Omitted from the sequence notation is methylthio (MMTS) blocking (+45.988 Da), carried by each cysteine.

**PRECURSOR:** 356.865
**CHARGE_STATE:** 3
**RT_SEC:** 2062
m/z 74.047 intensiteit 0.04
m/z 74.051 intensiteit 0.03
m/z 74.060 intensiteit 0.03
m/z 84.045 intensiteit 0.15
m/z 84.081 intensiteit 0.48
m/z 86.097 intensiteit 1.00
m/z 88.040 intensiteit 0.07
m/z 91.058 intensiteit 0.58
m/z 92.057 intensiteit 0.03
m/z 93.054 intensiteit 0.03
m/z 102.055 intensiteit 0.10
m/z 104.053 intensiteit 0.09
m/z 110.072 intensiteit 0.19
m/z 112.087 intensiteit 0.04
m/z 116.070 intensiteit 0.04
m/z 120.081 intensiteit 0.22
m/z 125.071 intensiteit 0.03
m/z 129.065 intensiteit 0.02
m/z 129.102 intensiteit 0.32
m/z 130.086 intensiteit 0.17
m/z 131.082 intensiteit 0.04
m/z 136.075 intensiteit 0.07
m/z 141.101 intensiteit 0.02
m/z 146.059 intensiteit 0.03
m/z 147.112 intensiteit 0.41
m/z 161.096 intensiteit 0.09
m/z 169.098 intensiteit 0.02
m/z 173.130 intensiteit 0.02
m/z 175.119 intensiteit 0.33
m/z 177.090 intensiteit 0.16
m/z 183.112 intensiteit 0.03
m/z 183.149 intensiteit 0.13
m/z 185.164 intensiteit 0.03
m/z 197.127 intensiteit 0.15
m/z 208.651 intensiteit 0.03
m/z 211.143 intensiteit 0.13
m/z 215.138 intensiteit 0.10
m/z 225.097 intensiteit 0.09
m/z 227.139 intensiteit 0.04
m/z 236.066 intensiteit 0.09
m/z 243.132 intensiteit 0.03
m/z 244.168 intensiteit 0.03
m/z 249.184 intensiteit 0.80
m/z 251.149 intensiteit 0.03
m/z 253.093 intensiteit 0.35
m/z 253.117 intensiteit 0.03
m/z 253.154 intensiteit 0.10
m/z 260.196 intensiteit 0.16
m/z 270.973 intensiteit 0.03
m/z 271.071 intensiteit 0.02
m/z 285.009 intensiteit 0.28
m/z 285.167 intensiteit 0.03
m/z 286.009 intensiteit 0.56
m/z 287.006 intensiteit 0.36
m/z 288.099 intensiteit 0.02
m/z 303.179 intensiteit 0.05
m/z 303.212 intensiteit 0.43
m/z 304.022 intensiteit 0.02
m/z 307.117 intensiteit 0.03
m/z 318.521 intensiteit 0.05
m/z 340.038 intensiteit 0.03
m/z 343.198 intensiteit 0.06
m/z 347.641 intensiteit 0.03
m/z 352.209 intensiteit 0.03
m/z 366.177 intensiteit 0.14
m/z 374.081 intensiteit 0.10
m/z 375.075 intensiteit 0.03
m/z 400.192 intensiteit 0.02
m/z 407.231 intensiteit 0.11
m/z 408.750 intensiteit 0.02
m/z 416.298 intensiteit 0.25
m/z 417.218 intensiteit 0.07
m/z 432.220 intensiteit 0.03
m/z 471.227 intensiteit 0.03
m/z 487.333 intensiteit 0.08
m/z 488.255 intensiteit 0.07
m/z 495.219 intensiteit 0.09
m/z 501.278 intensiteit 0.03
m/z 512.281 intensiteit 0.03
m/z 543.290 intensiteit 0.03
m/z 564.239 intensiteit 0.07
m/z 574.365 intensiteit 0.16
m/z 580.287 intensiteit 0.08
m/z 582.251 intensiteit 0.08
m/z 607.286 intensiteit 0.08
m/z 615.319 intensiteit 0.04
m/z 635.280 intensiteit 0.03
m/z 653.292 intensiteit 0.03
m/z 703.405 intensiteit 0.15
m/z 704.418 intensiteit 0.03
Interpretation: DHIESAIKR (confident, 99%)
PTMs: none
Theoretical neutral mass: 1067.5724 Da
Bonds covered: 8 of 8
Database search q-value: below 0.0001
Source protein: Small ribosomal subunit protein mS47 (EHD3, P28817)
Residues: 345-353
Organism: Saccharomyces cerevisiae
Measured neutral mass: 1067.573 Da
Residues whose order the peaks leave open: none
What each peak is: 175.119 is y1; 303.212 is y2; 416.298 is y3; 208.651 is y3++; 487.333 is y4; 244.168 is y4++; 574.365 is y5; 703.405 is y6; 352.209 is y6++; 408.750 is y7++; 318.521 is y8+++; 253.093 is b2; 366.177 is b3; 495.219 is b4; 582.251 is b5; 653.292 is b6; 343.198 is y6-H2O++; 564.239 is b5-H2O; 635.280 is b6-H2O; 88.040 is a1; 225.097 is a2; 84.045 is E-H2O immonium; 84.081 is K-NH3 immonium; 86.097 is L/I immonium; 102.055 is E immonium; 110.072 is H immonium; 112.087 is R-NH3 immonium

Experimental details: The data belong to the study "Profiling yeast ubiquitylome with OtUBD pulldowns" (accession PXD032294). Organism: Saccharomyces cerevisiae. Recorded for this sample: material: whole cell lysate, affinity pulldown eluate; medium: YPD; time: mid-exponential phase. Enzymatic digestion was performed using trypsin. The mass spectrometer used for acquisition was Q Exactive.